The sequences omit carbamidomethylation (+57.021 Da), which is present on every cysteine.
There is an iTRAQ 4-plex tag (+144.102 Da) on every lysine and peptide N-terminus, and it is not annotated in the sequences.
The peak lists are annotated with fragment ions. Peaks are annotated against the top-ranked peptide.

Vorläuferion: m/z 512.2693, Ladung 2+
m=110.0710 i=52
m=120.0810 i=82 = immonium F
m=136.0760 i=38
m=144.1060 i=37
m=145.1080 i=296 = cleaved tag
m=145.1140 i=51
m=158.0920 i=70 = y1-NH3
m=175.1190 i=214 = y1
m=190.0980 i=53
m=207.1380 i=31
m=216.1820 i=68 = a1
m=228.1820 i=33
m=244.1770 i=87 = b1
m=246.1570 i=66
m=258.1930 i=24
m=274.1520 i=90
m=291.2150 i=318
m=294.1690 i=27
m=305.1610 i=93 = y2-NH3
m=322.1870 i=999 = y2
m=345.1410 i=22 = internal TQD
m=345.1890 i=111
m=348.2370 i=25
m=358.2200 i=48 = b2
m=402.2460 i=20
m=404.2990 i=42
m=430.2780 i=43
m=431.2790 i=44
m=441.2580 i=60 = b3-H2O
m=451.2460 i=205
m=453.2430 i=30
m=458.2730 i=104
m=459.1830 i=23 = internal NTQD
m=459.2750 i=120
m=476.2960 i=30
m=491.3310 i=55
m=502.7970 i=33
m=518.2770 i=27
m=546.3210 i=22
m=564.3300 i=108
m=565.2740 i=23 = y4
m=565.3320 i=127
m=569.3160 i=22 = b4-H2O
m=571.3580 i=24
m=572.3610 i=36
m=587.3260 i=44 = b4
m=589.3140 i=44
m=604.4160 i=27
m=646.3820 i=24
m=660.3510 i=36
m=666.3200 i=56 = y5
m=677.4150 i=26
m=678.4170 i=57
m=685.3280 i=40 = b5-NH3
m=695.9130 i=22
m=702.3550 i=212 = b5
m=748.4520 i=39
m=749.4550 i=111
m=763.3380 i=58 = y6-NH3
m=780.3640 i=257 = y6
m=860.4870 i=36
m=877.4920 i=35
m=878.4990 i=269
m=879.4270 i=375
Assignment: VNTQDFR
Probability: 0.99
Modified residues: only the fixed ones
Calculated mass: 1022.5267 Da
Error: -2.6 ppm
Explained intensity: 47%
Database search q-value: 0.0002
Measured neutral mass: 1022.524 Da

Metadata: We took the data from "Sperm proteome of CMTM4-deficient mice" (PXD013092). Organism of origin: Mus musculus. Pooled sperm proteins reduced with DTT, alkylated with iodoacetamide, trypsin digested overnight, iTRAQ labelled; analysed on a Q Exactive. Sample conditions: material: sperm; itraq mix: Cmtm4 knockout and wild type. Protein digestion was performed with trypsin. The peptides were measured on Q Exactive.